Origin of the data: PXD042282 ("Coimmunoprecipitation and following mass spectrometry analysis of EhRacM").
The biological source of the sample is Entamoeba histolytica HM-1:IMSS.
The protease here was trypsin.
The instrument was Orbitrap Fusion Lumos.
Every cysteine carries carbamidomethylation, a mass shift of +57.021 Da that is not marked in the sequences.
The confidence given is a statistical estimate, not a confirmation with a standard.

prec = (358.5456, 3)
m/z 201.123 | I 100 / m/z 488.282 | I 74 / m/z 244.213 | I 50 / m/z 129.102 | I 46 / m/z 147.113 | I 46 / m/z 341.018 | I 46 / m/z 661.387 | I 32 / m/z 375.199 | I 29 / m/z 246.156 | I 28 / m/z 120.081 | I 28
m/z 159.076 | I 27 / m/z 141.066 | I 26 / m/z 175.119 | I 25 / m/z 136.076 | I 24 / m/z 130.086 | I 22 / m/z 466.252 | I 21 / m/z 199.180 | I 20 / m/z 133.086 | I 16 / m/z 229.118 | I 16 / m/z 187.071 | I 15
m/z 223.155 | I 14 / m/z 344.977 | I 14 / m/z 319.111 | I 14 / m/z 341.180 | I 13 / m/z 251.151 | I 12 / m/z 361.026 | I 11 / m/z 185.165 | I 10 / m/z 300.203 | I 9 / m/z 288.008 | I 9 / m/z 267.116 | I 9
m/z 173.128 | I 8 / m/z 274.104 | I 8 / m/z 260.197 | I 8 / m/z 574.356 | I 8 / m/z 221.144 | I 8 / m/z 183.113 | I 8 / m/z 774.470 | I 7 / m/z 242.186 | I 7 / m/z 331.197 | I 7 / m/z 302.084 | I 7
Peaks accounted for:
y1-H2O+	129.102
y1-NH3+	130.086
y1+	147.113
a2+	159.076
b2+	187.071
y6++	331.197
y5+	574.356
y6+	661.387
y7+	774.470
Candidate: GELLSGELKK - 0.98
Formula: C47H84N12O16; Mass error: +2.0 ppm; Bond coverage: 5 of 9; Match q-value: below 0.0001; Protein: Tryptophanyl-tRNA synthetase (EHI_110680, C4LUB5); Residues: 338-347; Observed mass: 1072.615 Da